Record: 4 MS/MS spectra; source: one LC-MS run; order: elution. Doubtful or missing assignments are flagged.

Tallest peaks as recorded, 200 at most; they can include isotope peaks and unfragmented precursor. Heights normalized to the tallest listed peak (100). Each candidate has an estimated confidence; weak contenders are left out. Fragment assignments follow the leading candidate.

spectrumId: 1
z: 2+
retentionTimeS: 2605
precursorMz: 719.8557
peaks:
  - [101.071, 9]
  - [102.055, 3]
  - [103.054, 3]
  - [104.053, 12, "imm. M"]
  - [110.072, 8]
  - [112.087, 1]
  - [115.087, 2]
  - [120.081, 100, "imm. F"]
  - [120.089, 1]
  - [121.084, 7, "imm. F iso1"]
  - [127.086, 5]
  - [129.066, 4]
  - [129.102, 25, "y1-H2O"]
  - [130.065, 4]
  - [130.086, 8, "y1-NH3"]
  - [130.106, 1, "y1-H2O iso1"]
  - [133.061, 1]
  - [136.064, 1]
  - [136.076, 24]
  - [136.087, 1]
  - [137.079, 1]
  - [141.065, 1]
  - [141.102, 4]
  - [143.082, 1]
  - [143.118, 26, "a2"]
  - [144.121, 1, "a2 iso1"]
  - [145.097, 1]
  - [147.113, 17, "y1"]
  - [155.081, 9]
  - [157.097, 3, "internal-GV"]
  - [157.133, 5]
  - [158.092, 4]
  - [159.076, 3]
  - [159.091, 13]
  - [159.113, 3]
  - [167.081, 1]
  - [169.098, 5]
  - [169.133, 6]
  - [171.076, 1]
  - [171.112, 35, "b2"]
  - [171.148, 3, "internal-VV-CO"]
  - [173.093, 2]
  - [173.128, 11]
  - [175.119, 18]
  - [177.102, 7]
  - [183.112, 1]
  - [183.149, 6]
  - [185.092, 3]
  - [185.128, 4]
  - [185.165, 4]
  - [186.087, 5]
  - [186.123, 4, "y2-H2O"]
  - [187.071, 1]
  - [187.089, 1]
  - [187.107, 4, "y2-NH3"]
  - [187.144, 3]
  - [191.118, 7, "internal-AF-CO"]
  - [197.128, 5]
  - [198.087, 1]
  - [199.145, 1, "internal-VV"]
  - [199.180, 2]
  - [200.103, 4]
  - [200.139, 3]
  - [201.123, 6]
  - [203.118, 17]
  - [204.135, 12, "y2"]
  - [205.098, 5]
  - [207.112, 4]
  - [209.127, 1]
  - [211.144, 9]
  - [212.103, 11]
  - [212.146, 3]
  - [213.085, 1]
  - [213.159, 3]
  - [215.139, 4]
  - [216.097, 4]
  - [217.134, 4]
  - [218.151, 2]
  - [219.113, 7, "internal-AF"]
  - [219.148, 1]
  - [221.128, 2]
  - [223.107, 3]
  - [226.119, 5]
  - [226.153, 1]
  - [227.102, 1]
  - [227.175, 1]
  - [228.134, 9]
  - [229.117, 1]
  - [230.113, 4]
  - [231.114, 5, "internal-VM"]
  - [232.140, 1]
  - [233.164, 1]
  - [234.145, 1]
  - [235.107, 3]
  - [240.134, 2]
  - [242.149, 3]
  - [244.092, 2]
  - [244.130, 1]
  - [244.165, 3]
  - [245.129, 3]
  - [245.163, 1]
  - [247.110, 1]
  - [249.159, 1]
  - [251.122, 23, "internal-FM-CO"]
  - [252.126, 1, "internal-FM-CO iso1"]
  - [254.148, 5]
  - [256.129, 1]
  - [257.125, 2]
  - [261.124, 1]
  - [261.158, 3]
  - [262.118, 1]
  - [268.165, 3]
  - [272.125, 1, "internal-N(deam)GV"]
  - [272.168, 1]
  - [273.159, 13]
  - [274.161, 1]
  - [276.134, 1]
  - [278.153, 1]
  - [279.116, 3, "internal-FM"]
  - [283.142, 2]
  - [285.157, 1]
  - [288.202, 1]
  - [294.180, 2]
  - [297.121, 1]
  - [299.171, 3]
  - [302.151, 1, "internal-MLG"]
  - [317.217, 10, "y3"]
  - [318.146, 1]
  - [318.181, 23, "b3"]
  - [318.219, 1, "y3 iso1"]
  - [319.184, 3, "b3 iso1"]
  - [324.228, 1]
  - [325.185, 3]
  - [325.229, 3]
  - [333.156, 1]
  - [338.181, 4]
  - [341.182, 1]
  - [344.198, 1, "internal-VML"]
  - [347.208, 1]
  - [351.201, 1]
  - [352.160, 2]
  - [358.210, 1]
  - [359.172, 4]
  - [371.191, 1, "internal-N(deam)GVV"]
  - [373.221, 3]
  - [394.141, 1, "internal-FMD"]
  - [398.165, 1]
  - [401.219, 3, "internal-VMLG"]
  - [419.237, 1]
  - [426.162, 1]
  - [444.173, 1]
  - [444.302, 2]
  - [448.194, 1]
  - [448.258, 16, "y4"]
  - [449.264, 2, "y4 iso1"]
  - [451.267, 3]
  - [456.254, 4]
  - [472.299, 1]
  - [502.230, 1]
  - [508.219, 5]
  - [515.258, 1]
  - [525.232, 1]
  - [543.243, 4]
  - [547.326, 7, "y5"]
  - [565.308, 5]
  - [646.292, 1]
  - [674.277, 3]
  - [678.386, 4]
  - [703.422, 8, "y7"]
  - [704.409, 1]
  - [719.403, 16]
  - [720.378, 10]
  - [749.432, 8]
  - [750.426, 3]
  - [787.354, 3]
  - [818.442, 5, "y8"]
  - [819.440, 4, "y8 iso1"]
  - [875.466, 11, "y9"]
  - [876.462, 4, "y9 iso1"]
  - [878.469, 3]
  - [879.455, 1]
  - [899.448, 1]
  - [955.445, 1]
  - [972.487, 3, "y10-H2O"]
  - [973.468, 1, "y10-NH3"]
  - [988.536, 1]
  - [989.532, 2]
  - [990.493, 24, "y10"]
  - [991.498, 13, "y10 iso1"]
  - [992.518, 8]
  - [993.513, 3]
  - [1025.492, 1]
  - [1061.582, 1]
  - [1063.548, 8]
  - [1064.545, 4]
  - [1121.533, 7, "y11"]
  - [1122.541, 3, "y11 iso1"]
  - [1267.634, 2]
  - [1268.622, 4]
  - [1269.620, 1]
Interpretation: VAFMDGN(deam)GVVMLGK - confident
Share of listed intensity explained: 46%; Stretches of unproven order: V1-A2, G8-V9

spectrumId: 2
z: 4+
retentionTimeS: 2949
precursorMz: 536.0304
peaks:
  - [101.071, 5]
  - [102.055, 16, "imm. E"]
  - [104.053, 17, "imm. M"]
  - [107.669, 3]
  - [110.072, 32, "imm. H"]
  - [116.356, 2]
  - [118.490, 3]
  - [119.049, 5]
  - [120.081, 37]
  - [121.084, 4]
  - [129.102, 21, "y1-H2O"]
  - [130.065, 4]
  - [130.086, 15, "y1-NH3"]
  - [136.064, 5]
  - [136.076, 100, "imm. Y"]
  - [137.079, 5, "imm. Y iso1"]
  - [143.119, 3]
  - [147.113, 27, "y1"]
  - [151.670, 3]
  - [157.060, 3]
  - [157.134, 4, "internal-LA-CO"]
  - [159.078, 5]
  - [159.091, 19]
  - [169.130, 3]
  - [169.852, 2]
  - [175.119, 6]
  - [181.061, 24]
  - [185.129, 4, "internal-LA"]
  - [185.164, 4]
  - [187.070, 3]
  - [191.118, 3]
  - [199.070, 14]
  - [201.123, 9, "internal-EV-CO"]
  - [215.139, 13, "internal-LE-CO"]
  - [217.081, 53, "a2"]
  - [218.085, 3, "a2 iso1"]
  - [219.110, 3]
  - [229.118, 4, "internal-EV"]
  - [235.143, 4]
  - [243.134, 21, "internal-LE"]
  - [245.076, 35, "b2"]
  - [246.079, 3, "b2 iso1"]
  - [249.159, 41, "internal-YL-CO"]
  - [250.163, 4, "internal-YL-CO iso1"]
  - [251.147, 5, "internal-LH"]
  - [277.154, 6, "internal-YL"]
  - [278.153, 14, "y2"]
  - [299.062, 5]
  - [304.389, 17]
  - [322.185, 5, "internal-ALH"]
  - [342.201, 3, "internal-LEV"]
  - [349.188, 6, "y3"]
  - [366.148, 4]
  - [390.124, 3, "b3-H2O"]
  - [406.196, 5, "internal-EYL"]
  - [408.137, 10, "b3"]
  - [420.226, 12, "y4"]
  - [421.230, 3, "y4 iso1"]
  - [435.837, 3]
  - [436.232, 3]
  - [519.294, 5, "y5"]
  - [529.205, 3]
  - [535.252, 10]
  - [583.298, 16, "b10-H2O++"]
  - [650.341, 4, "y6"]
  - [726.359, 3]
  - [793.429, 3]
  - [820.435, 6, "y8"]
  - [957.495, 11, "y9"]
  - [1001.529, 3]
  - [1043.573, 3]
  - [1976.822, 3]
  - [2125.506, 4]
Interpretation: DEYLEVLALHHAVMVAAMK selected as M+1 - confident
Share of listed intensity explained: 70%; Stretches of unproven order: D1-E2, L4-H10, A12-V13

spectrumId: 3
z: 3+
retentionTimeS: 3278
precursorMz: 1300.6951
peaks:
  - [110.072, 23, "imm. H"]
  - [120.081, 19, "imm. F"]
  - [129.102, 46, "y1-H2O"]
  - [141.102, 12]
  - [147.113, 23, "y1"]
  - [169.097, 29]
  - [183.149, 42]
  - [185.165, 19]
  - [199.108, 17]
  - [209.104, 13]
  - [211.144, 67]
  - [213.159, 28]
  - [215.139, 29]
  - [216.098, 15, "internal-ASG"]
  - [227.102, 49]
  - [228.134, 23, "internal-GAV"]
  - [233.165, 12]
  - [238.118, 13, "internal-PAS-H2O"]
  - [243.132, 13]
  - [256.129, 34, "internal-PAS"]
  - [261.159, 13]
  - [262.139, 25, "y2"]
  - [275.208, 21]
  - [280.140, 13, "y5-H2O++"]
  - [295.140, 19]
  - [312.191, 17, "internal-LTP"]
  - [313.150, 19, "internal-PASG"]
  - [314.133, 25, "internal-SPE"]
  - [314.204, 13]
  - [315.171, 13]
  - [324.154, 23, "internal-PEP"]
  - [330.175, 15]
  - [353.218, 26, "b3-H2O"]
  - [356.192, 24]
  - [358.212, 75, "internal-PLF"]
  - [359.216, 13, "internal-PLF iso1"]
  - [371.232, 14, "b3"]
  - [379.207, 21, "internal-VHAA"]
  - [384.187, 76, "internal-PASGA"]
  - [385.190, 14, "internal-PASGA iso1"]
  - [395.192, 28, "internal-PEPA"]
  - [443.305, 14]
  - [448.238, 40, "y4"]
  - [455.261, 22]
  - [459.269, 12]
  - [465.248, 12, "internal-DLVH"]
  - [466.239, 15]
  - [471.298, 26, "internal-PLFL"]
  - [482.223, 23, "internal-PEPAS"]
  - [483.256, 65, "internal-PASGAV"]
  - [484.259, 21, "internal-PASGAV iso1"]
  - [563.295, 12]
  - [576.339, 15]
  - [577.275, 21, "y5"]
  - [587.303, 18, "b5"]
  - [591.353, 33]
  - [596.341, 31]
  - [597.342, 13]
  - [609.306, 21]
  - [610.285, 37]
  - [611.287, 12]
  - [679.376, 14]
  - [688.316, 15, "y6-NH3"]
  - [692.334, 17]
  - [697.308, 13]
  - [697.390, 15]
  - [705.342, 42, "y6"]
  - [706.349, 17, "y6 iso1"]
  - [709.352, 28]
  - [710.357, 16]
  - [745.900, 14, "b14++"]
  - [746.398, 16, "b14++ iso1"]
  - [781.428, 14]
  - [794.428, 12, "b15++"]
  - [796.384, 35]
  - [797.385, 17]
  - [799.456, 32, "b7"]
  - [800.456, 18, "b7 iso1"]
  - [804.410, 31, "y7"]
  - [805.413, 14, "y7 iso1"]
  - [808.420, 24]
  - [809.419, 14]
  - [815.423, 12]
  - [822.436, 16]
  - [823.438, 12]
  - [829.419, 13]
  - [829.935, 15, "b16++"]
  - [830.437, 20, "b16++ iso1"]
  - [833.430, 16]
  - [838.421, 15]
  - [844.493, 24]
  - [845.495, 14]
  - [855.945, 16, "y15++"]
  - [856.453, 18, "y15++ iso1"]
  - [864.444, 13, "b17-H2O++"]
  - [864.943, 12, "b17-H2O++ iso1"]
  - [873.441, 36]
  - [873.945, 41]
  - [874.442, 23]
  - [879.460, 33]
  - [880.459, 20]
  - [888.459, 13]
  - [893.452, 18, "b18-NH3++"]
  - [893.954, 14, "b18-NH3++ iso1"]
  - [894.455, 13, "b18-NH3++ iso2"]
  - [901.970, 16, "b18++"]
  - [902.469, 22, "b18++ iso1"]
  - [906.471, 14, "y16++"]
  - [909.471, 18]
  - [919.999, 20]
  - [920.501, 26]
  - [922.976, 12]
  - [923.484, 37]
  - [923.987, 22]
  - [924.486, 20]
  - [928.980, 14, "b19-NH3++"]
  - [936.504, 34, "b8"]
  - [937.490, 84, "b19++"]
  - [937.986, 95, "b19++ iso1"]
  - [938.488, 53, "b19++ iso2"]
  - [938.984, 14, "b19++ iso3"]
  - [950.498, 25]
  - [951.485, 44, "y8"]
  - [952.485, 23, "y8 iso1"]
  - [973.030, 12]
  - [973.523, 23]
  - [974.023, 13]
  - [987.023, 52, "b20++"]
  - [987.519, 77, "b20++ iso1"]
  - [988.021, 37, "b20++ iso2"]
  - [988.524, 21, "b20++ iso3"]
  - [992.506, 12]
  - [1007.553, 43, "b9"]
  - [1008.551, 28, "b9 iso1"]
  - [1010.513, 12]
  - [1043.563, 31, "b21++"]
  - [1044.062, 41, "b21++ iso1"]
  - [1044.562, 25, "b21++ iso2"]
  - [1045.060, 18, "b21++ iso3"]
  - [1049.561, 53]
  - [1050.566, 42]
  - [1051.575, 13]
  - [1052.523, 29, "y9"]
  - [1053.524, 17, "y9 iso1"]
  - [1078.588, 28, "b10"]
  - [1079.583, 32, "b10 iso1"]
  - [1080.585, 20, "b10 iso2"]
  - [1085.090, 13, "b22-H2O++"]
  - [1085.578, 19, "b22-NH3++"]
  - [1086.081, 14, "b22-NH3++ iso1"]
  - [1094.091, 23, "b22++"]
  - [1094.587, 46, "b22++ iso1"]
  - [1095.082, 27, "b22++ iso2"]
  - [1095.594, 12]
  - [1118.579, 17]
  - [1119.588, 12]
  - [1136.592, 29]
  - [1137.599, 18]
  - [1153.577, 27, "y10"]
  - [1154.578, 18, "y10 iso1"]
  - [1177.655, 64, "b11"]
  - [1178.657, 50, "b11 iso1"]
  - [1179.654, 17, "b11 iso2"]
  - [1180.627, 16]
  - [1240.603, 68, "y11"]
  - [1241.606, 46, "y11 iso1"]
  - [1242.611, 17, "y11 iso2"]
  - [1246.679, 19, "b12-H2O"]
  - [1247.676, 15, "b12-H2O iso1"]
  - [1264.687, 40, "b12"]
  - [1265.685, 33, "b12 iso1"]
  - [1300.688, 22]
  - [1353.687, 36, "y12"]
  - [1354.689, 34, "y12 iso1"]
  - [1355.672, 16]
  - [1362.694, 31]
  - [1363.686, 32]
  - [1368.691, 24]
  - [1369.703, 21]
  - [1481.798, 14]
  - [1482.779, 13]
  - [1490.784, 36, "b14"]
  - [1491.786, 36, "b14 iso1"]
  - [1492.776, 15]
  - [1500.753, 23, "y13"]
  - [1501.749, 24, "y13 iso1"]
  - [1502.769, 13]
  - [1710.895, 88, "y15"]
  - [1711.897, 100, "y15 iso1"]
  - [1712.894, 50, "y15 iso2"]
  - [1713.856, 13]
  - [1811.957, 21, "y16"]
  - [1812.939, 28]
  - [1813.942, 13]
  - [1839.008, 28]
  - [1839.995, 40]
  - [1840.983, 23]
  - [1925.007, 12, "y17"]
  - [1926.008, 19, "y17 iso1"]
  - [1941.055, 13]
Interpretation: KLETDLVHAAVSPEPASGAVLTPLFLSTTFVQESVDK selected as M+3 - confident
Share of listed intensity explained: 61%; Stretches of unproven order: K1-E3, T4-D5, L6-V7, P13-E14, S17-G18, P23-L24, S34-V35

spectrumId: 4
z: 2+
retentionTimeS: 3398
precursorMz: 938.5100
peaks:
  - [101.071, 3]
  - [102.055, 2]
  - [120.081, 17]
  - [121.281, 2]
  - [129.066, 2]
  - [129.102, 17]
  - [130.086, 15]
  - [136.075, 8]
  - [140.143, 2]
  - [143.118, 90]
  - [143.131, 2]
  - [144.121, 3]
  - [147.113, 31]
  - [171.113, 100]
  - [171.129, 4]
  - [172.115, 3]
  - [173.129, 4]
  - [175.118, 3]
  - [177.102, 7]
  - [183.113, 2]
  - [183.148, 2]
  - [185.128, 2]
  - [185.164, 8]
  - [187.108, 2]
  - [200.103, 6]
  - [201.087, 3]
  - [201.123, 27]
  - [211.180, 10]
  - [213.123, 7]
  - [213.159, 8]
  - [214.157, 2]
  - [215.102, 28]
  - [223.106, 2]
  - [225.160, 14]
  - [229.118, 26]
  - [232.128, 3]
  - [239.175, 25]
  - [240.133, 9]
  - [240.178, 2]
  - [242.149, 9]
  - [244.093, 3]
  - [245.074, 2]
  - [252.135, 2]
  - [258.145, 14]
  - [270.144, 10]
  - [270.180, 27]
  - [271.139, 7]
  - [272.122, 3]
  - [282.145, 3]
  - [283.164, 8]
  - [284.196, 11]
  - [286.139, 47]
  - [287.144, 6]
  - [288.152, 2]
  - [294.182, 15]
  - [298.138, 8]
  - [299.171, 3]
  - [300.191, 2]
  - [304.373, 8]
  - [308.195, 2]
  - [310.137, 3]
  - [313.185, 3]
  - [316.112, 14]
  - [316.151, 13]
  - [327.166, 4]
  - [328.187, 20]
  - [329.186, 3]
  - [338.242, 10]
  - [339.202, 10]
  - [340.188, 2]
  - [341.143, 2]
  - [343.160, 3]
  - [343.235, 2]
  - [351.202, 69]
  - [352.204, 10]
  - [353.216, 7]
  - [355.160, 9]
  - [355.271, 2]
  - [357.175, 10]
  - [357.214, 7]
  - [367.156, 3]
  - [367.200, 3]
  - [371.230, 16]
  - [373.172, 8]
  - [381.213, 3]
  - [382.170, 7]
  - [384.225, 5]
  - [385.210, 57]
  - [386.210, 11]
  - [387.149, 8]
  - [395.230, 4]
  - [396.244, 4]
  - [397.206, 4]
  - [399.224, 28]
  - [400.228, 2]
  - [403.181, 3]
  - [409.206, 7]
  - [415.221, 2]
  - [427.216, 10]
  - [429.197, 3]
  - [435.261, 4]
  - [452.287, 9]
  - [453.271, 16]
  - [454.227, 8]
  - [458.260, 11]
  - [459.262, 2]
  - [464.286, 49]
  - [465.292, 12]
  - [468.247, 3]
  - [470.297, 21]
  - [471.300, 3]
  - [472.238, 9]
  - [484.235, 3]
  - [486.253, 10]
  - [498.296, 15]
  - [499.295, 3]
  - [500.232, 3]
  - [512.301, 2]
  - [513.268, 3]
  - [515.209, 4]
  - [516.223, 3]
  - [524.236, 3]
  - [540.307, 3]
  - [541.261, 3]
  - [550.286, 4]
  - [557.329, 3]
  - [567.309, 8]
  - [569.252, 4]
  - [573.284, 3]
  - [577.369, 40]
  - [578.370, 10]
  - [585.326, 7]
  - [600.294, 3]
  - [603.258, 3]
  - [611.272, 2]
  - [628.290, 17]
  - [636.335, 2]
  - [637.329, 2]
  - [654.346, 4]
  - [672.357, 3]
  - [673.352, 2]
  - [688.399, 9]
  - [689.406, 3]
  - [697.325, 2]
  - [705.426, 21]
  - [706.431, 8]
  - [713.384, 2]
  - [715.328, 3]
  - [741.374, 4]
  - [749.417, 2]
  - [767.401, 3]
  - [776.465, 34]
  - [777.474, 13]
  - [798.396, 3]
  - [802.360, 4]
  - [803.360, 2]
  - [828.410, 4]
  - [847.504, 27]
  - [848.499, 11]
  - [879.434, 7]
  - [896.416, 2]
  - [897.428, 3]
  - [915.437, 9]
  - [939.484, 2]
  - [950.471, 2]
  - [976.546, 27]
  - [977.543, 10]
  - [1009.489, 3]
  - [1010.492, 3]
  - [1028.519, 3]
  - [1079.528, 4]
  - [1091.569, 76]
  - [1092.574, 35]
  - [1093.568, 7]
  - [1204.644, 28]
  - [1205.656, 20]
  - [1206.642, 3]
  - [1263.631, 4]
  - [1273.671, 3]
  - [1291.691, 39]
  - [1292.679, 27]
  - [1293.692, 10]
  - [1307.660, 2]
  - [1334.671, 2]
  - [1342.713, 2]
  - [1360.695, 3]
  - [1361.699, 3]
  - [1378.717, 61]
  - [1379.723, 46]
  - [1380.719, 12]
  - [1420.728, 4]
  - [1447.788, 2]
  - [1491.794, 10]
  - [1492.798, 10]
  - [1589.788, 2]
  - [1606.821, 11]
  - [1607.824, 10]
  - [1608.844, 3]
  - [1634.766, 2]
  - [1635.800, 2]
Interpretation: no reliable match

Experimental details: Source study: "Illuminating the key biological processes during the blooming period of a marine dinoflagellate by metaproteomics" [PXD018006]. This sample is of Prorocentrum donghaiense origin. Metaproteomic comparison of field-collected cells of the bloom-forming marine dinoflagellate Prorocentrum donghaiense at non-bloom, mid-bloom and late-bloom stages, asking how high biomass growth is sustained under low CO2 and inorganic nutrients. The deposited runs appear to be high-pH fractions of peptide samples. Conditions of this sample: material: cells (field phytoplankton); setting: coastal sea, dinoflagellate bloom area; extract: tryptic peptides, high-pH reversed-phase fraction. Cleaved with trypsin. MS2 spectra: HCD, acquired on Q Exactive HF.